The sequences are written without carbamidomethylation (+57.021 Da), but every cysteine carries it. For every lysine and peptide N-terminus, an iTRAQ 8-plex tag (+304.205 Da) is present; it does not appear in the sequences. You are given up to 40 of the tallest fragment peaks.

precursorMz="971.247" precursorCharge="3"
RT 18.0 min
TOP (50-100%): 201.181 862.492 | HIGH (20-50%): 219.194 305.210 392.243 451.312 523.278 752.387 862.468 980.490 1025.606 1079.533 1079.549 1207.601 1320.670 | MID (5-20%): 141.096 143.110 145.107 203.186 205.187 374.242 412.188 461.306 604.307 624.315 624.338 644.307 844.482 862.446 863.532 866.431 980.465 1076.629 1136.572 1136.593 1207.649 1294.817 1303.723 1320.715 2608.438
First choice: SMTQNNVGALVVVKPGEQK
ID confidence: 0.99
PTMs: only the fixed ones | Theoretical neutral mass: 2910.6729 Da | Intensity explained: 47% | Backbone bonds with an ion: 13 of 18 | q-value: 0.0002 | Protein: CBS domain-containing protein (Ahy_B07g087366, A0A444YBV0) | Order not shown by the fragments: P15-Q18
Matched peaks:
whole tag 305.210
b1 392.243
y1 451.312
b2 523.278
b3 624.338
b4 752.387
y5-H2O 844.482
y5 862.492
b5 866.431
b6 980.465
b14^2 1025.606
b7 1079.549
b8 1136.572
b9 1207.601
y6 1294.817
b10 1320.670

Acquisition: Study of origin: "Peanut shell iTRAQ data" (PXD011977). The specimen is from Arachis hypogaea. Experimental condition: run type: fraction series; material: shell; extract: high-pH reversed-phase peptide fraction; itraq channels: mixed treatment conditions. Digestion enzyme: trypsin. MS/MS acquired on TripleTOF 5600.